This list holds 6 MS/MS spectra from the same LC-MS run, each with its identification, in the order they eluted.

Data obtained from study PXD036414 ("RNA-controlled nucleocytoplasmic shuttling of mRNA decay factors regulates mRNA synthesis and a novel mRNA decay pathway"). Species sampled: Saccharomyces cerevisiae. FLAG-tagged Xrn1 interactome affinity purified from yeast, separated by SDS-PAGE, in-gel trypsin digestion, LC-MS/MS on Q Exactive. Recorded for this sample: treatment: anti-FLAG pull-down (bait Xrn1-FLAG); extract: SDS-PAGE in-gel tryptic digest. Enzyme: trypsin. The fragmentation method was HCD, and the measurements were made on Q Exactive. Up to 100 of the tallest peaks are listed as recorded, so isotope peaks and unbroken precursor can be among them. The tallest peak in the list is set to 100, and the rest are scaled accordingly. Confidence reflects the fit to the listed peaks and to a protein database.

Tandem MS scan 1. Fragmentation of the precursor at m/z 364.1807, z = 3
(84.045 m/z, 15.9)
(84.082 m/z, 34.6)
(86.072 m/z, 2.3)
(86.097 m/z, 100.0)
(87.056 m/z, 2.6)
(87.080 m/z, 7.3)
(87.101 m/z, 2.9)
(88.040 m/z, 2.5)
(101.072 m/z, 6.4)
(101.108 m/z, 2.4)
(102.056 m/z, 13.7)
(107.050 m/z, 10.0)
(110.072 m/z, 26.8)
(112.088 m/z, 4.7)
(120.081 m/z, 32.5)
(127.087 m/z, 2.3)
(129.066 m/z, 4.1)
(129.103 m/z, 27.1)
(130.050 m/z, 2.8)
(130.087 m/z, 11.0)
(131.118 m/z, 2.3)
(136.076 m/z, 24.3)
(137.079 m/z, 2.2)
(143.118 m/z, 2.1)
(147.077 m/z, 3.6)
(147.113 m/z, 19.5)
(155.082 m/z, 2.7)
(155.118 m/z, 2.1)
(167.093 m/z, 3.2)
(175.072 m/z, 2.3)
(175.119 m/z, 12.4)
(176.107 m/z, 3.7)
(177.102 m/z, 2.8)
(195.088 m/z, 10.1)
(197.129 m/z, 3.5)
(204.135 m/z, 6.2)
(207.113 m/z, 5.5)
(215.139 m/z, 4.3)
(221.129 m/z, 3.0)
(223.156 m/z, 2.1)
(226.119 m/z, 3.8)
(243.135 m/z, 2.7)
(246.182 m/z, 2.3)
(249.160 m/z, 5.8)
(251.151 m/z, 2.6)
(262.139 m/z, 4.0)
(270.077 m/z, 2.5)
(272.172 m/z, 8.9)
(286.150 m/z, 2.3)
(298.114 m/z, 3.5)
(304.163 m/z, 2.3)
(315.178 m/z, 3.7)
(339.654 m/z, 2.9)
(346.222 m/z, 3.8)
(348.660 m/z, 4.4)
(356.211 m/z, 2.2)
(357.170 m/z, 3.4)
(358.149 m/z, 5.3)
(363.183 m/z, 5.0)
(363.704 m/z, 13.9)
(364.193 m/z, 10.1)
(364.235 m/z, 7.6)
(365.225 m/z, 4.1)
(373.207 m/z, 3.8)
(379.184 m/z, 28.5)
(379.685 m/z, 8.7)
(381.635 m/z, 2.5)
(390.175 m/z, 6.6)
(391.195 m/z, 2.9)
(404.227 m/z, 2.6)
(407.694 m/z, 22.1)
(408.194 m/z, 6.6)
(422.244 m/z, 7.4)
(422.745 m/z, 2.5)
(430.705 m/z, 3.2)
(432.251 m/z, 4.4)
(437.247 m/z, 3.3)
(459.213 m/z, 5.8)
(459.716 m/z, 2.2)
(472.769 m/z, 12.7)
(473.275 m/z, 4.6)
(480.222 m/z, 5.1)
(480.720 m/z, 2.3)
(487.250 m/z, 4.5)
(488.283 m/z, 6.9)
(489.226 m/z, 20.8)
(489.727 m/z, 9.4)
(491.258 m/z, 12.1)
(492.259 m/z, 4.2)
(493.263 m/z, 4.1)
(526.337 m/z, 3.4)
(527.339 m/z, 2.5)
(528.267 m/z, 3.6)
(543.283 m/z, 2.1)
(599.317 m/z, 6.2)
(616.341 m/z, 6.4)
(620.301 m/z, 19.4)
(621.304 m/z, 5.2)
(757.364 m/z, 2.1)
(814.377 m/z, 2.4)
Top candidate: LYGHESTQR
Certainty: high, 99%
Fragment matches: 175.12 y(1), 404.23 y(3), 491.26 y(4), 620.30 y(5), 757.36 y(6), 379.18 y(6)++, 814.38 y(7), 407.69 y(7)++, 489.23 y(8)++, 286.15 y(2)-NH3, 480.22 y(8)-H2O++, 249.16 a(2), 358.15 internal YGH, 84.05 E-H2O immonium, 86.10 L/I immonium, 101.07 Q immonium, 102.06 E immonium, 110.07 H immonium, 112.09 R-NH3 immonium, 136.08 Y immonium, 87.10 L/I immonium 13C, 137.08 Y immonium 13C, 379.69 y(6)++ 13C, 408.19 y(7)++ 13C, 480.72 y(8)-H2O++ 13C, 489.73 y(8)++ 13C, 492.26 y(4) 13C, 621.30 y(5) 13C

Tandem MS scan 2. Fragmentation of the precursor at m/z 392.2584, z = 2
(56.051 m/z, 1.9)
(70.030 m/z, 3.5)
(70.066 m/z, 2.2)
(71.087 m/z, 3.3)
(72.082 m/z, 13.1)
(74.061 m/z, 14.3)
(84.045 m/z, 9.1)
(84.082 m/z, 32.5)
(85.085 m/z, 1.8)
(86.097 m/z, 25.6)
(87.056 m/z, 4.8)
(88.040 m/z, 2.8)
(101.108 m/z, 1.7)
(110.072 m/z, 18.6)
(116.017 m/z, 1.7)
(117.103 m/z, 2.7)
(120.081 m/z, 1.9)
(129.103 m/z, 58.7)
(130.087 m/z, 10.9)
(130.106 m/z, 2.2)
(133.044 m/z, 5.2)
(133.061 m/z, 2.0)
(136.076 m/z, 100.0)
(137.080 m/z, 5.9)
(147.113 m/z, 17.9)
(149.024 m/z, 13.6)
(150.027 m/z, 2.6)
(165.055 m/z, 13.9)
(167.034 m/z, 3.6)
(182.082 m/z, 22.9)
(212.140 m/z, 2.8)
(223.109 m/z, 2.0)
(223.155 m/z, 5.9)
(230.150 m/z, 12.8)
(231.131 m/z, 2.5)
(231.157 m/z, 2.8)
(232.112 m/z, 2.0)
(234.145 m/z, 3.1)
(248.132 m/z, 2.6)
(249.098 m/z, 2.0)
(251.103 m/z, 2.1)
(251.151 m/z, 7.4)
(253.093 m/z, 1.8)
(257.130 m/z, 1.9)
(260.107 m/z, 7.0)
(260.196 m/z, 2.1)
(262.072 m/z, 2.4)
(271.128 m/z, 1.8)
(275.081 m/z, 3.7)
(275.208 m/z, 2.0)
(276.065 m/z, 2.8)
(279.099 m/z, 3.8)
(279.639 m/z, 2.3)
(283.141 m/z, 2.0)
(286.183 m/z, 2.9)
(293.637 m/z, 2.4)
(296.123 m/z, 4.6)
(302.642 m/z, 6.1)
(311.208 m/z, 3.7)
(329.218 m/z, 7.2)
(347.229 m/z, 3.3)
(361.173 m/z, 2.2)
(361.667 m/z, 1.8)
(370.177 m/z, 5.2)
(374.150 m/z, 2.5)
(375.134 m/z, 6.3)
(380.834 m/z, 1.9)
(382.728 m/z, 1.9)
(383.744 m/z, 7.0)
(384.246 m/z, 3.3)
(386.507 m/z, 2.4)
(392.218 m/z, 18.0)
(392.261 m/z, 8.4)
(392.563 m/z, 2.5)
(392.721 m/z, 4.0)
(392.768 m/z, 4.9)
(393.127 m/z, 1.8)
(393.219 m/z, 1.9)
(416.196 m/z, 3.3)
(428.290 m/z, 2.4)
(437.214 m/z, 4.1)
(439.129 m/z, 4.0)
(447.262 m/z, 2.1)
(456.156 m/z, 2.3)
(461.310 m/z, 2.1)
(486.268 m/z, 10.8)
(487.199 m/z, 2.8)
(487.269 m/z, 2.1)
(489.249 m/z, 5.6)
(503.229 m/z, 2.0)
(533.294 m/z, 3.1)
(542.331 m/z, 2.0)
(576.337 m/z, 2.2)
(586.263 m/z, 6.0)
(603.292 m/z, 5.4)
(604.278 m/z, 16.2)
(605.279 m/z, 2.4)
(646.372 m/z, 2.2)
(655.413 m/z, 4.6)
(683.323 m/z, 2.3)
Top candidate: KLNPALK
Certainty: fairly high, 90%
Fragment matches: 147.11 y(1), 260.20 y(2), 428.29 y(4), 542.33 y(5), 655.41 y(6), 129.10 y(1)-H2O, 130.09 y(1)-NH3, 101.11 a(1), 383.74 p-NH3++, 392.26 p++, 70.07 P immonium, 84.08 K-NH3 immonium, 86.10 L/I immonium, 87.06 N immonium, 85.09 K-NH3 immonium 13C, 130.11 y(1)-H2O 13C, 384.25 p-NH3++ 13C

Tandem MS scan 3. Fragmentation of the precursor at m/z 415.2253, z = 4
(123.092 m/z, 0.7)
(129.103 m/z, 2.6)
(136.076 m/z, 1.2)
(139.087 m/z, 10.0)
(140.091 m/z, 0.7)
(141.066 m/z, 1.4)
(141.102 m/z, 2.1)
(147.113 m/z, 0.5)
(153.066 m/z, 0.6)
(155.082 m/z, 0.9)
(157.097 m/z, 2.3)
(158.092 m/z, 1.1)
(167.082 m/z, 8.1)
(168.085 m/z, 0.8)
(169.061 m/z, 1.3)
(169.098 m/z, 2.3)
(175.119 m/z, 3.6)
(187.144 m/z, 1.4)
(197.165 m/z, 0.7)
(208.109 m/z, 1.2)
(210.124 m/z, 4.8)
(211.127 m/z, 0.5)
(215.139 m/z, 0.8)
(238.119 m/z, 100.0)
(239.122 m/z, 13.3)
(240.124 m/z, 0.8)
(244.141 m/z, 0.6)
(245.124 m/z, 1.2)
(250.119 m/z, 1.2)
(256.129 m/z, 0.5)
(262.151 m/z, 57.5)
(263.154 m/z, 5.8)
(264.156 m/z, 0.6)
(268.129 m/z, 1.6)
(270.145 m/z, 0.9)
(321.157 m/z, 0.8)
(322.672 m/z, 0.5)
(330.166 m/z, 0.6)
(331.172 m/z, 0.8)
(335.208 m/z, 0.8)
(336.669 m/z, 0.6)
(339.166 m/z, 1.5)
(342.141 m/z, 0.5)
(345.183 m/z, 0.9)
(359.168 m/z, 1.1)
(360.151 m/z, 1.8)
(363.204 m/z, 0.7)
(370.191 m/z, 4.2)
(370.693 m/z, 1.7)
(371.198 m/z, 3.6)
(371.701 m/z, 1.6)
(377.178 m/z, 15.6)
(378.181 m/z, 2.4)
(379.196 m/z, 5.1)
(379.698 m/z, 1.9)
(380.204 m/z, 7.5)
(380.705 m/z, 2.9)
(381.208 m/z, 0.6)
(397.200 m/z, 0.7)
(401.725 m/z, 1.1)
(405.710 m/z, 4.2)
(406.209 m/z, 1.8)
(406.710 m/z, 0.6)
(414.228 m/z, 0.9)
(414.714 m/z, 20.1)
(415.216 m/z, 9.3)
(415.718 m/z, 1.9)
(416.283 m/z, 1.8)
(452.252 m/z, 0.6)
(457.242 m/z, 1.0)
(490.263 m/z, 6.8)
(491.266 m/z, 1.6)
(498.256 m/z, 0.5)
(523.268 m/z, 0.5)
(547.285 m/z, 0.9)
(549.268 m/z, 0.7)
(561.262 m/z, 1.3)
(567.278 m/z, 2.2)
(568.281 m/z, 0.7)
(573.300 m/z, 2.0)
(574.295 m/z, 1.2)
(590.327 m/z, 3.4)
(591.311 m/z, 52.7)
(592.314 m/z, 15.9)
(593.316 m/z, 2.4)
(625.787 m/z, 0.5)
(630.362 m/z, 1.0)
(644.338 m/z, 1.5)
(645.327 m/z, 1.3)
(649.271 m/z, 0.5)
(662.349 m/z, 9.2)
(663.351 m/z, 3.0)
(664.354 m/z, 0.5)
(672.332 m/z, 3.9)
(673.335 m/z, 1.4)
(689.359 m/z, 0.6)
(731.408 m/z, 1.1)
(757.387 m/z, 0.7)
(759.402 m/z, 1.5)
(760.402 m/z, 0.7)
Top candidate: KILEENELKEQER
Certainty: fairly high, 90%
Fragment matches: 175.12 y(1), 561.26 y(4), 689.36 y(5), 345.18 y(5)++, 401.73 y(6)++, 523.27 y(8)++, 452.25 b(11)+++, 158.09 y(1)-NH3, 672.33 y(5)-NH3, 336.67 y(5)-NH3++, 457.24 y(7)-H2O++, 673.34 y(5)-NH3 13C

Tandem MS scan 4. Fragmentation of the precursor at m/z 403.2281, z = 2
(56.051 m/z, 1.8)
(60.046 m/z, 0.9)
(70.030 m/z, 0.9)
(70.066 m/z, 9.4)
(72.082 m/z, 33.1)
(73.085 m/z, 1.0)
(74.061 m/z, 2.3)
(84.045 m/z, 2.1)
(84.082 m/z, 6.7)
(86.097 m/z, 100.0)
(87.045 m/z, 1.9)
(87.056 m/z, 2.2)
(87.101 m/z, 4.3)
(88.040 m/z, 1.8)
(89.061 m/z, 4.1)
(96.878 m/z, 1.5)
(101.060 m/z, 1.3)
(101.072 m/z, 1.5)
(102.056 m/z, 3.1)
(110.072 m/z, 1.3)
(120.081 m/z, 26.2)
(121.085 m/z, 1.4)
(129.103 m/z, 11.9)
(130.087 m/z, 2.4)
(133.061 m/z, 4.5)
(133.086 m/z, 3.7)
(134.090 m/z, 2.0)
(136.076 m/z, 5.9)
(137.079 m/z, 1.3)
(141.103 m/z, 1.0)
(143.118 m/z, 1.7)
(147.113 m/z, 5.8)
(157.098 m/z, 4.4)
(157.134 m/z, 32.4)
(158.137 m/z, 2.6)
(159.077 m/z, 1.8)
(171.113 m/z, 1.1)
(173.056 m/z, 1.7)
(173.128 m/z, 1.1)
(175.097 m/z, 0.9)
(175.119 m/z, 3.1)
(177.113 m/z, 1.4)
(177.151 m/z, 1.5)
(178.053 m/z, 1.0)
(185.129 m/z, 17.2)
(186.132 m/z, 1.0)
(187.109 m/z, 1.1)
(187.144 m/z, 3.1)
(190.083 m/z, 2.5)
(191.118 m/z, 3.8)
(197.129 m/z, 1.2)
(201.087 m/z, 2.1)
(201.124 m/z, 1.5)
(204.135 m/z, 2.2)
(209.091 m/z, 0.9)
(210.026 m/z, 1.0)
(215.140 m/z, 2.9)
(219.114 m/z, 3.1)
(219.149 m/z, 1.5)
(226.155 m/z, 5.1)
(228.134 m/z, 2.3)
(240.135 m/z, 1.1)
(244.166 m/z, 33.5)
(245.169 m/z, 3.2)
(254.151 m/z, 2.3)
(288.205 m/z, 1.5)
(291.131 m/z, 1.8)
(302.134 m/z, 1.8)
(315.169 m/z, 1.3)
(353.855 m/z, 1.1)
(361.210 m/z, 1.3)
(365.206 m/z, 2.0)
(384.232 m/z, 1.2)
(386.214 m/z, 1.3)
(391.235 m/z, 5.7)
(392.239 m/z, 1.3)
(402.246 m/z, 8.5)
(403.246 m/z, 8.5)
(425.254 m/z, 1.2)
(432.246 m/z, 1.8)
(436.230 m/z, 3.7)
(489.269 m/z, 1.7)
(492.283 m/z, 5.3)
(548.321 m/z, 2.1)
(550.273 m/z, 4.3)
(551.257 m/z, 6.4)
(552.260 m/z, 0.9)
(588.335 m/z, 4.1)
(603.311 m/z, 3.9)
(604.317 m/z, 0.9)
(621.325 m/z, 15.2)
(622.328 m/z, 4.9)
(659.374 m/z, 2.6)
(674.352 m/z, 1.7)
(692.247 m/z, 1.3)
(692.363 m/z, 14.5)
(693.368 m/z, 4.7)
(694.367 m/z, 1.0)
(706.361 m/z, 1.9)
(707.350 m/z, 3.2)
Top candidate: LAETFPK
Certainty: high, 99%
Fragment matches: 147.11 y(1), 244.17 y(2), 391.24 y(3), 492.28 y(4), 621.33 y(5), 692.36 y(6), 185.13 b(2), 129.10 y(1)-H2O, 130.09 y(1)-NH3, 226.16 y(2)-H2O, 603.31 y(5)-H2O, 674.35 y(6)-H2O, 157.13 a(2), 201.09 internal AE, 302.13 internal AET, 70.07 P immonium, 74.06 T immonium, 84.05 E-H2O immonium, 84.08 K-NH3 immonium, 86.10 L/I immonium, 102.06 E immonium, 120.08 F immonium, 87.10 L/I immonium 13C, 121.09 F immonium 13C, 158.14 a(2) 13C, 186.13 b(2) 13C, 245.17 y(2) 13C, 392.24 y(3) 13C, 604.32 y(5)-H2O 13C, 622.33 y(5) 13C, 693.37 y(6) 13C, 694.37 y(6) 13C2

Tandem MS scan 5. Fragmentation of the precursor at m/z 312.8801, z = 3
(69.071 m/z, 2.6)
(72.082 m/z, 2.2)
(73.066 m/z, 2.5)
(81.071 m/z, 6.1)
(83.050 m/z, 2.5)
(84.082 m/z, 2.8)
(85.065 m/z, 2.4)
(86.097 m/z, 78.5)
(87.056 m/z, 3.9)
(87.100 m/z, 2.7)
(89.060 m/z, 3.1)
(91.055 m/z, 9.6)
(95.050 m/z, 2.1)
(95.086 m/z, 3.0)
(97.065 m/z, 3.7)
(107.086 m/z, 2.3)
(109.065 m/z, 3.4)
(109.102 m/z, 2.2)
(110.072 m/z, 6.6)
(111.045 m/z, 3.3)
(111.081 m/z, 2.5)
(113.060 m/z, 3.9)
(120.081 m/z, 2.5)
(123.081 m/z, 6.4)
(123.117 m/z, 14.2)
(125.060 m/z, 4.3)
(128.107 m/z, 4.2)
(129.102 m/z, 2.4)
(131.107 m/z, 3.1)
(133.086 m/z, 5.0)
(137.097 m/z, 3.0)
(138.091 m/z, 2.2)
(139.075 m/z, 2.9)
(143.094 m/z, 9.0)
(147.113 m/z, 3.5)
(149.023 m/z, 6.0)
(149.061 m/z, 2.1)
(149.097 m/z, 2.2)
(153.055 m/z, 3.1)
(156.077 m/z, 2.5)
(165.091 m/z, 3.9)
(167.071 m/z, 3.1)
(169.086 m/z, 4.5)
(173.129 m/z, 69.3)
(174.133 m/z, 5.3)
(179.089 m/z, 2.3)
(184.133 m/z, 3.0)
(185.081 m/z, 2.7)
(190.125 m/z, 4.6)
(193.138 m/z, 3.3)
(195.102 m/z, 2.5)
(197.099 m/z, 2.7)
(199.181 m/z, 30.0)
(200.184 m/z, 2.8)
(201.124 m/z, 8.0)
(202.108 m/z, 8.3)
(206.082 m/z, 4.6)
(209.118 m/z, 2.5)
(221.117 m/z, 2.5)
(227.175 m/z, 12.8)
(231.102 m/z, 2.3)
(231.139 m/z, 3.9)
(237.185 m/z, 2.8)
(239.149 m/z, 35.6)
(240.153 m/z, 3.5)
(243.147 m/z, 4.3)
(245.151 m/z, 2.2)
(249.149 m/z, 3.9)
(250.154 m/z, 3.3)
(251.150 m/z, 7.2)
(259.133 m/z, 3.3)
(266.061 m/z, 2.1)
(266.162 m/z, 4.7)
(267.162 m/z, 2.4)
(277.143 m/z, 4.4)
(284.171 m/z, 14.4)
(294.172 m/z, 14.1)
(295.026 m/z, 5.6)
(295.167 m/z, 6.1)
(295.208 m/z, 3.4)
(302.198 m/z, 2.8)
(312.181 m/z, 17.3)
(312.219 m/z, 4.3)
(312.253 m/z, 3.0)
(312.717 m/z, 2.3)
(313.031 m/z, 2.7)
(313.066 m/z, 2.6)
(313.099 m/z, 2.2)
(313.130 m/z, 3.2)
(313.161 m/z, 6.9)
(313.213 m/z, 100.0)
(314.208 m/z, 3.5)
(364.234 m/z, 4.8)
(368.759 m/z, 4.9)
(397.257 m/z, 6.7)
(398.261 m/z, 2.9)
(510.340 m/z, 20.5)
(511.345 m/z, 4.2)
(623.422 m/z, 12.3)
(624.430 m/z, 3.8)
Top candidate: SILLILHK
Certainty: high, 98%
Fragment matches: 147.11 y(1), 284.17 y(2), 397.26 y(3), 510.34 y(4), 623.42 y(5), 368.76 y(6)++, 201.12 b(2), 129.10 y(1)-H2O, 266.16 y(2)-H2O, 173.13 a(2), 364.23 internal ILH, 84.08 K-NH3 immonium, 86.10 L/I immonium, 110.07 H immonium, 87.10 L/I immonium 13C, 174.13 a(2) 13C, 398.26 y(3) 13C, 511.35 y(4) 13C, 624.43 y(5) 13C

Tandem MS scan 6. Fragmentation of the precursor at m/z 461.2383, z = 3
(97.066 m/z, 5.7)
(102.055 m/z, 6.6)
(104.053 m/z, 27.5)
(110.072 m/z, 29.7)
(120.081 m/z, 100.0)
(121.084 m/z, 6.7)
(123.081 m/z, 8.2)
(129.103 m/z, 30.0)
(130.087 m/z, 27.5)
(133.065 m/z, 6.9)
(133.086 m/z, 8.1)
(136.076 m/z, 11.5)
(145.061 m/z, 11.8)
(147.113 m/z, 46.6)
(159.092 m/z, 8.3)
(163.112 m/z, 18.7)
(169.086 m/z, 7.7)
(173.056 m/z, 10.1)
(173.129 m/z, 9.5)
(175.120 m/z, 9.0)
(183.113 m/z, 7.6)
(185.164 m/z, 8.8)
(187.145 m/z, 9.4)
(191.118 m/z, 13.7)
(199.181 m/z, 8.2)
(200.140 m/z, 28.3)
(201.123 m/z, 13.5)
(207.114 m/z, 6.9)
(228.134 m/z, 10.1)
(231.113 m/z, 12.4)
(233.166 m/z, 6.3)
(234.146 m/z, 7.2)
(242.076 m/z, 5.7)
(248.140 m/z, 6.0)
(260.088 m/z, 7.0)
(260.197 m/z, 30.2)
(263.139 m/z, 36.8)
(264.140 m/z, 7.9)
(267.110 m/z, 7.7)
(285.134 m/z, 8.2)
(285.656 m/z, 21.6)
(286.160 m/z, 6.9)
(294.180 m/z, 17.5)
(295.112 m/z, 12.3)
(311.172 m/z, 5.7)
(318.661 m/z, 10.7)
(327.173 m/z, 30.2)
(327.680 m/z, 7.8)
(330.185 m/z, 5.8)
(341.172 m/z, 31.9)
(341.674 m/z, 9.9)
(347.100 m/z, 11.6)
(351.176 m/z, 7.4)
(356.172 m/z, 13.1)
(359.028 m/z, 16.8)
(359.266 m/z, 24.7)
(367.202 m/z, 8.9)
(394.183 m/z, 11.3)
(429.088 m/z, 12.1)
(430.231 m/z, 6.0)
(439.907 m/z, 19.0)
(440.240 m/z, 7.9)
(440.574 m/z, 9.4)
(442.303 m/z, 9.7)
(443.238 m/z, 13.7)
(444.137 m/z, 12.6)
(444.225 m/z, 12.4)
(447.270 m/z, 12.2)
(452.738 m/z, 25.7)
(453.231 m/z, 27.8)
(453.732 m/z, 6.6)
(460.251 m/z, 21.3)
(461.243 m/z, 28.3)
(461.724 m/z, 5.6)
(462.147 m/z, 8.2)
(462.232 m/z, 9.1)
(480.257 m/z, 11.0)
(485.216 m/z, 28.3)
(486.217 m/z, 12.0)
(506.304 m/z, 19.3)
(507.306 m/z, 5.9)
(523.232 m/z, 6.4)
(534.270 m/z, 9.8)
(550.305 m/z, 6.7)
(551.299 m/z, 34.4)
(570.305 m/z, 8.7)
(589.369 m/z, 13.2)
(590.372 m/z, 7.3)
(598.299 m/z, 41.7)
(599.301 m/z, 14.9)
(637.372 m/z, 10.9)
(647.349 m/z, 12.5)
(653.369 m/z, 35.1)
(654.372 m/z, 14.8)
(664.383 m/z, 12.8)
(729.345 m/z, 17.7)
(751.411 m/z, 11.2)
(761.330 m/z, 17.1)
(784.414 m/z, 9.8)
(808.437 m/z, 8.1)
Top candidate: AFHELMFM(ox)VLK
Certainty: fairly high, 90%
Alternative assignments: AFHELM(ox)FMVLK - very low, 10%
Fragment matches, assuming the first: 147.11 y(1), 260.20 y(2), 359.27 y(3), 506.30 y(4), 653.37 y(5), 784.41 y(6), 356.17 b(3), 485.22 b(4), 598.30 b(5), 729.35 b(6), 129.10 y(1)-H2O, 130.09 y(1)-NH3, 442.30 y(4)-CH4SO, 589.37 y(5)-CH4SO, 191.12 a(2), 570.31 a(5), 439.91 p-CH4SO+++, 461.24 p+++, 394.18 internal FM(ox)V, 102.06 E immonium, 104.05 M immonium, 110.07 H immonium, 120.08 F immonium, 121.08 F immonium 13C, 440.24 p-CH4SO+++ 13C, 440.57 p-CH4SO+++ 13C2, 486.22 b(4) 13C, 507.31 y(4) 13C, 590.37 y(5)-CH4SO 13C, 599.30 b(5) 13C, 654.37 y(5) 13C